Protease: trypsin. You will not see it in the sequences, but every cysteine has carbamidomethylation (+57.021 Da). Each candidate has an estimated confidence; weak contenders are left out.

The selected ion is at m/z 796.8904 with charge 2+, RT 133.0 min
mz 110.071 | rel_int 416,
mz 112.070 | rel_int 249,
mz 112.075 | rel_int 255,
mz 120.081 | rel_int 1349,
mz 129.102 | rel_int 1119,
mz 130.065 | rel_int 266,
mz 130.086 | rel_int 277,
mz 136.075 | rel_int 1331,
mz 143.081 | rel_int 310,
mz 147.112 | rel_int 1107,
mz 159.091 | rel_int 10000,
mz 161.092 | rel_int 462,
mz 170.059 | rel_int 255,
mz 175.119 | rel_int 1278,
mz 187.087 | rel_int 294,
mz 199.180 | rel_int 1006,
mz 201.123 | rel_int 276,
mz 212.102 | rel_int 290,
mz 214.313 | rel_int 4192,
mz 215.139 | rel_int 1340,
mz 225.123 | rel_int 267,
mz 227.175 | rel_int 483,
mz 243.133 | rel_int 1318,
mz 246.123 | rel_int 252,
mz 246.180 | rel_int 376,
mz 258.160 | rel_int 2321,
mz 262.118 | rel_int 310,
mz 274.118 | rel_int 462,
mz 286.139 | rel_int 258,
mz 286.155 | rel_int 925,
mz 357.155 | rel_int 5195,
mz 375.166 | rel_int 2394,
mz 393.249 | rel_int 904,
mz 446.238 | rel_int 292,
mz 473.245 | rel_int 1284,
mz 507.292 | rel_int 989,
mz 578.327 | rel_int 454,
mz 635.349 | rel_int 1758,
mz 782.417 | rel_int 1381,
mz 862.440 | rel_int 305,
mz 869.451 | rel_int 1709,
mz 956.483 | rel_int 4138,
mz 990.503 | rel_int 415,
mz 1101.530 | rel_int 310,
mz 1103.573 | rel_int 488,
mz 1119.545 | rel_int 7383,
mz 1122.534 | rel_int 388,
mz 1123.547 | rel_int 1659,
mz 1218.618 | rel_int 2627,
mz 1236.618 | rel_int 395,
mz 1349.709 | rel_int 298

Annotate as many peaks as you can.
147.112: y1, 246.180: y2, 393.249: y3, 507.292: y4, 578.327: y5, 635.349: y6, 782.417: y7, 869.451: y8, 956.483: y9, 1119.545: y10, 1218.618: y11, 375.166: b3, 129.102: y1-H2O, 130.086: y1-NH3, 1101.530: y10-H2O, 357.155: b3-H2O, 161.092: a2, 246.123: SW-CO internal, 258.160: WV-CO internal, 262.118: NF internal, 274.118: SW internal, 286.155: WV internal, 120.081: imm(F), 136.075: imm(Y), 159.091: imm(W)

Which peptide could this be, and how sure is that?
  TSWVYSSFGANFVK [99%]

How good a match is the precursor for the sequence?
Using the theoretical m/z of 796.8908, one obtains an error of -0.5 ppm.

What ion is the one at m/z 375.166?
The annotation at m/z 375.166 is b3, which stands for the first 3 residues (TSW), charge 1+.

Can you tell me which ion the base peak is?
m/z: 159.091 | Ion: imm(W) | Description: the immonium ion of tryptophan

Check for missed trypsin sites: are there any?
It has none.